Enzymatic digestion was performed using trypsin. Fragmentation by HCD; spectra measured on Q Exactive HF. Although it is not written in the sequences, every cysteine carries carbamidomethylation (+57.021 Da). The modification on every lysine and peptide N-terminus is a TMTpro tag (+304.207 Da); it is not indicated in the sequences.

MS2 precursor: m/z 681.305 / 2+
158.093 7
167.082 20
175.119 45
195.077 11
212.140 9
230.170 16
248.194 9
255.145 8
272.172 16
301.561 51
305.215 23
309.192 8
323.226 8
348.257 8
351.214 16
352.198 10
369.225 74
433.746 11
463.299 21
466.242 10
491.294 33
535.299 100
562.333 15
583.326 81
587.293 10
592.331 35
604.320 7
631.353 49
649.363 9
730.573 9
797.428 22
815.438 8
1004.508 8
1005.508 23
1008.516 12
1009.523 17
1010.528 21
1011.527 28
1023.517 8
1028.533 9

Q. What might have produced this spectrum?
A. WAS(+79.97)PS(+79.97)PPR (confident)

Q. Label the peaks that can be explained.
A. 535.299 y5-H3PO4 | 369.225 y3 | 631.353 b3-H3PO4 | 175.119 y1 | 491.294 b1 | 305.215 cleaved tag | 463.299 a1 | 351.214 y3-H2O | 272.172 y2 | 562.333 b2 | 352.198 y3-NH3 | 255.145 y2-NH3 | 158.093 y1-NH3

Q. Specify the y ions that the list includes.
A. y1, y2 and y3.

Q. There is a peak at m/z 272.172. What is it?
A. m/z 272.172 = y2; the last 2 residues (PR), charge 1+.

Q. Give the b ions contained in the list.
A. b1 and b2.

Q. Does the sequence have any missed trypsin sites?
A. Count: 0.